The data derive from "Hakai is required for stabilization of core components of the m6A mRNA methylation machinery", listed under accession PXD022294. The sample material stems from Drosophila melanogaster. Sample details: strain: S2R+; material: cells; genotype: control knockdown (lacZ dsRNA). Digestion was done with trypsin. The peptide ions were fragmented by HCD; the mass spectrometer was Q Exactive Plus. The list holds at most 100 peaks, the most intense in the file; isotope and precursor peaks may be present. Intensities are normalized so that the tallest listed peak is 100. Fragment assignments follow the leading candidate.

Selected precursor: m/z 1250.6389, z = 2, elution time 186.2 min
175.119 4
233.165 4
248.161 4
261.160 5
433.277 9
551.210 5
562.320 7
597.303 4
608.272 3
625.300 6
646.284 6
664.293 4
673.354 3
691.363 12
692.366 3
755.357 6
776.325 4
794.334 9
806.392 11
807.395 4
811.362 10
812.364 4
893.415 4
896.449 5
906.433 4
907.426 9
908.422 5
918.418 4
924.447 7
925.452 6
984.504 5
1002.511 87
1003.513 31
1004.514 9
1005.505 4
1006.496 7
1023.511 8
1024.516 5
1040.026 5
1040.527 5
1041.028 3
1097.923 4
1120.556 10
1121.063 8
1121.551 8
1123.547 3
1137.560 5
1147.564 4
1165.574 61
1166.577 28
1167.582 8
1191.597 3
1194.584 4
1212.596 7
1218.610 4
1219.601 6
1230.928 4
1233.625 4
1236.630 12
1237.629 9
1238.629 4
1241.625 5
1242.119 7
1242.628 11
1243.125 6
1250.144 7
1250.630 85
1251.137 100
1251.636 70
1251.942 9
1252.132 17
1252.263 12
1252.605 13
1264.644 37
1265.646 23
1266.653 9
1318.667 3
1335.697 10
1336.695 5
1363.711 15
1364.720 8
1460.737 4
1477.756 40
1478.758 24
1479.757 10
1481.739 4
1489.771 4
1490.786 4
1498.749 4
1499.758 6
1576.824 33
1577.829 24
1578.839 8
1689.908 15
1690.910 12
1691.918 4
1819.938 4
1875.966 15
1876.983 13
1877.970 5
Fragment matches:
- y2 +TK, 248.161
- y4 +GK, 433.277
- y5 +E, 562.320
- y6 +E, 691.363
- y7 +D, 806.392
- y9 +PV, 1002.511
- y10 +Y, 1165.574
- y11 +V, 1264.644
- y12 +V, 1363.711
- y13 +N, 1477.756
- y14 +V, 1576.824
- y15 +I, 1689.908
- y17 +GE, 1875.966
- y20++ +SNY, 1120.556
- b2 +LF, 261.160
- b5 +SNY, 625.300
- b7 +GE, 811.362
- b8 +I, 924.447
- b9 +V, 1023.511
- b10 +N, 1137.560
- b11 +V, 1236.630
- b12 +V, 1335.697
- b13 +Y, 1498.749
- y6-H2O, 673.354
- y9-H2O, 984.504
- y10-H2O, 1147.564
- y13-NH3, 1460.737
- b5-NH3, 608.272
- b7-NH3, 794.334
- b8-H2O, 906.433
- b8-NH3, 907.426
- b9-H2O, 1005.505
- b9-NH3, 1006.496
- b11-H2O, 1218.610
- b11-NH3, 1219.601
- b12-NH3, 1318.667
- b13-NH3, 1481.739
- a2, 233.165
- a5, 597.303
- a8, 896.449
- precursor-H2O++, 1241.625
- precursor++, 1250.630
- y6 M+1, 692.366
- y7 M+1, 807.395
- b7 M+1, 812.364
- b8-NH3 M+1, 908.422
- b8 M+1, 925.452
- y9 M+1, 1003.513
- y9 M+2, 1004.514
- b9 M+1, 1024.516
- y20++ M+1, 1121.063
- y10 M+1, 1166.577
- y10 M+2, 1167.582
- b11 M+1, 1237.629
- b11 M+2, 1238.629
- precursor-H2O++ M+1, 1242.119
- precursor-H2O++ M+2, 1242.628
- precursor-H2O++ M+3, 1243.125
- precursor++ M+1, 1251.137
- precursor++ M+2, 1251.636
- precursor++ M+3, 1252.132
- y11 M+1, 1265.646
- y11 M+2, 1266.653
- b12 M+1, 1336.695
- y12 M+1, 1364.720
- y13 M+1, 1478.758
- y13 M+2, 1479.757
- b13 M+1, 1499.758
- y14 M+1, 1577.829
- y14 M+2, 1578.839
- y15 M+1, 1690.910
- y15 M+2, 1691.918
- y17 M+1, 1876.983
- y17 M+2, 1877.970
Rank 1: LFSNYGEIVNVVYPVDEEGKTK, probability 0.99
Bonds covered: 14 of 21; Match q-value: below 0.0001; Protein match: Eukaryotic translation initiation factor 3 subunit B (eIF3b, Q0E940); Location: 82-103; Species: Drosophila melanogaster; Measured neutral mass: 2499.263 Da